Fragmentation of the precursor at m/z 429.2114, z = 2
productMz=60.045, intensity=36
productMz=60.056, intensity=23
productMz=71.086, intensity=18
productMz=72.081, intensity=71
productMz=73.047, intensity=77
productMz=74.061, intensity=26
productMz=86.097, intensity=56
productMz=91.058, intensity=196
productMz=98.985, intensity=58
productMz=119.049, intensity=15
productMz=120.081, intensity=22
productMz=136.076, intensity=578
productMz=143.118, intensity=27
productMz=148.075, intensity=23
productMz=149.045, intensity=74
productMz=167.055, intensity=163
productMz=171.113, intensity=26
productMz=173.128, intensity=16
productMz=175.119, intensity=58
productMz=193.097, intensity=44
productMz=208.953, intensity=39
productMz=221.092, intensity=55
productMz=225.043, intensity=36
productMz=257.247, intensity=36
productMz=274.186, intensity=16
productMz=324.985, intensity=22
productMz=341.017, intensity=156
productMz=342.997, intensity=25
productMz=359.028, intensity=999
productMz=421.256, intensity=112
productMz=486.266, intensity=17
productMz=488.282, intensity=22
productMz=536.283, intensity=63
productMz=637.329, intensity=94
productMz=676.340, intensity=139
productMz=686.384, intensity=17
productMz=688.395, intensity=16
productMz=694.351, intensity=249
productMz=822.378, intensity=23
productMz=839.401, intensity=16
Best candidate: YGTDFVR
Certainty: 0.99
Molecular formula: C39H56N10O12
Precursor error: +0.4 ppm
Bond coverage: 6 of 6
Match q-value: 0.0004
Precursor neutral mass: 856.408 Da
Residues whose order the peaks leave open: none
Annotated peaks: y1 = 175.119 | y2 = 274.186 | y3 = 421.256 | y4 = 536.283 | y5 = 637.329 | y6 = 694.351 | b2 = 221.092 | y6-H2O = 676.340 | a2 = 193.097 | V immonium = 72.081 | T immonium = 74.061 | F immonium = 120.081 | Y immonium = 136.076

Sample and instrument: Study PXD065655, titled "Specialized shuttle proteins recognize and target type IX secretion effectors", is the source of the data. Organism(s): Flavobacterium johnsoniae. Peptides were generated by digestion with trypsin. The instrument was Q Exactive Plus. Note that fragments of known charge are reported as if singly charged.